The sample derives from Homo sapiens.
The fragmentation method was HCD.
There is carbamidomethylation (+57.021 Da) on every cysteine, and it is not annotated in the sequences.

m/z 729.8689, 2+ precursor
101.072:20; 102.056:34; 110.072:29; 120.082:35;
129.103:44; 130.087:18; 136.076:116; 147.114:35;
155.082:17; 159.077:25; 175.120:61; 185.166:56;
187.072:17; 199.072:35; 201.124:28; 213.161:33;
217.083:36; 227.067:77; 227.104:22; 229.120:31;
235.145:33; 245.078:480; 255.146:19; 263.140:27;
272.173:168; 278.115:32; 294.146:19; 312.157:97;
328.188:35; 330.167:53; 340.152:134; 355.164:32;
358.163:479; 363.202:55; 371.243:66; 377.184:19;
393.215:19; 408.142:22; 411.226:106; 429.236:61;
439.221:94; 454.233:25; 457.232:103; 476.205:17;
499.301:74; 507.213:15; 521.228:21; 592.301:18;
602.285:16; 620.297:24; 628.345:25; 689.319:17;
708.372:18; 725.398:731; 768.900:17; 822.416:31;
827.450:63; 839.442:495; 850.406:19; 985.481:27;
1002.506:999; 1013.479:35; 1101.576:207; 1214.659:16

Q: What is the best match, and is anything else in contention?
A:
1. EDLVYNPEQVPR | 0.99

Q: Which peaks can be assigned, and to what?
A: 101.072 [Imm-Q], 102.056 [a1+], 136.076 [Imm-Y], 175.120 [y1+], 185.166 [internal LV-CO], 201.124 [internal DL-CO], 213.161 [internal LV], 217.083 [a2+], 227.067 [b2-H2O+], 227.104 [internal PE], 229.120 [internal DL], 235.145 [internal VY-CO], 245.078 [b2+], 255.146 [y2-NH3+], 263.140 [internal VY], 272.173 [y2+], 278.115 [internal YN], 328.188 [internal DLV], 330.167 [a3+], 340.152 [b3-H2O+], 355.164 [internal PEQ], 358.163 [b3+], 363.202 [y6++], 371.243 [y3+], 377.184 [internal VYN], 429.236 [a4+], 439.221 [b4-H2O+], 454.233 [internal PEQV], 457.232 [b4+], 499.301 [y4+], 592.301 [a5+], 602.285 [b5-H2O+], 620.297 [b5+], 628.345 [y5+], 708.372 [y6-NH3+], 725.398 [y6+], 822.416 [y7-NH3+], 839.442 [y7+], 985.481 [y8-NH3+], 1002.506 [y8+], 1101.576 [y9+], 1214.659 [y10+]